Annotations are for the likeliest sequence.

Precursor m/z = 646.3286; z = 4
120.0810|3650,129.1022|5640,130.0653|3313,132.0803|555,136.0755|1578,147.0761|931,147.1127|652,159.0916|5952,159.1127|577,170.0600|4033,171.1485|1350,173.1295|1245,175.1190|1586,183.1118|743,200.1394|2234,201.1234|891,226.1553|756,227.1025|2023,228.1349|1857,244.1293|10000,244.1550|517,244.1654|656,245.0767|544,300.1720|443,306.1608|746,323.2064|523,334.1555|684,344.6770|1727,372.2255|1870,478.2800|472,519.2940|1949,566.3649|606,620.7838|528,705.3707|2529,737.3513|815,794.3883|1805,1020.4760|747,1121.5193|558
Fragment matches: 147.0761: y1 +Q | 244.1293: y2 +P | 372.2255: y3 +K | 519.2940: y4 +F | 705.3707: y5 +W | 228.1349: b2 +NI | 478.2800: b4 +IH | 737.3513: b7 +GSD | 794.3883: b8 +G | 1020.4760: b10 +PE | 1121.5193: b11 +T | 227.1025: y2-NH3 | 344.6770: y5-NH3++ | 323.2064: b3-H2O | 200.1394: a2 | 173.1295: IS-CO internal | 183.1118: IS-H2O internal | 201.1234: IS internal | 226.1553: KP internal | 245.0767: DE internal | 300.1720: LW internal | 306.1608: WF-CO internal | 334.1555: WF internal | 120.0810: imm(F) | 159.0916: imm(W)
Peptide call: NIIHGSDGPETAKDEISLWFKPQ - 0.99
Mods: none
Formula: C116H176N30O37
Mass error: +1.6 ppm
Share of listed intensity explained: 68%
Bond coverage: 11 of 22
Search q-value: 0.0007

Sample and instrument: The sample was taken from Arabidopsis thaliana. The sample: material: seedlings; time: 10 days growth; medium: liquid half-strength Murashige and Skoog with 1% sucrose; extract: microsomal fraction, anti-GFP immunoprecipitation. Protease used: trypsin. The spectra come from Q Exactive HF, and fragmentation was by HCD.